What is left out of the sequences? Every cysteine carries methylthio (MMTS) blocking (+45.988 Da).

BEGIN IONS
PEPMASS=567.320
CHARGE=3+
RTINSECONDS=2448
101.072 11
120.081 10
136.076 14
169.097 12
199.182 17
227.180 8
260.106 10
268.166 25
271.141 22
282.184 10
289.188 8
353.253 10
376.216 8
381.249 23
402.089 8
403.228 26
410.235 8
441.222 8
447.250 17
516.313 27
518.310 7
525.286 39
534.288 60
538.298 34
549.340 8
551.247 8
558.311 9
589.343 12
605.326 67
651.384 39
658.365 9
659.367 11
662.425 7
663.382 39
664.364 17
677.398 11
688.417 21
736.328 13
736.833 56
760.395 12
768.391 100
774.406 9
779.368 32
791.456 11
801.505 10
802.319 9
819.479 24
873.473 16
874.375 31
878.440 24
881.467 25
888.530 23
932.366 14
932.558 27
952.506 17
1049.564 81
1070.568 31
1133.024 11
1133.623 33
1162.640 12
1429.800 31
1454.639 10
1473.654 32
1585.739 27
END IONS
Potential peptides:
- AAQPAVIPALYASAASAK	almost certain, 99%
PTMs: none | Theoretical neutral mass: 1698.9305 Da | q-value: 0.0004 | Organism: Trypanosoma brucei | Stretches of unproven order: A1-Q3, P4-V6, A15-K18
Fragment matches:
768.391 y8
1049.564 y11
605.326 y7
534.288 y6
651.384 b7
525.286 y11^2
538.298 b6
1429.800 y15
932.558 b10
268.166 internal PAV
881.467 y9
819.479 b9
381.249 internal PAVI
271.141 b3
952.506 y10
447.250 y5
136.076 Imm-Y
1162.640 y12
169.097 internal PA
101.072 Imm-Q
282.184 internal IPA
658.365 y14-NH3^2
549.340 internal PAVIPA
376.216 y4

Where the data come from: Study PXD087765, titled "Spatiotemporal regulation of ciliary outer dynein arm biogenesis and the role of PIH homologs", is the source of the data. organism=Trypanosoma brucei. Recorded for this sample: genotype: PIH1D1 RNAi knockdown. Proteins were digested with trypsin. Data acquired on TripleTOF 5600.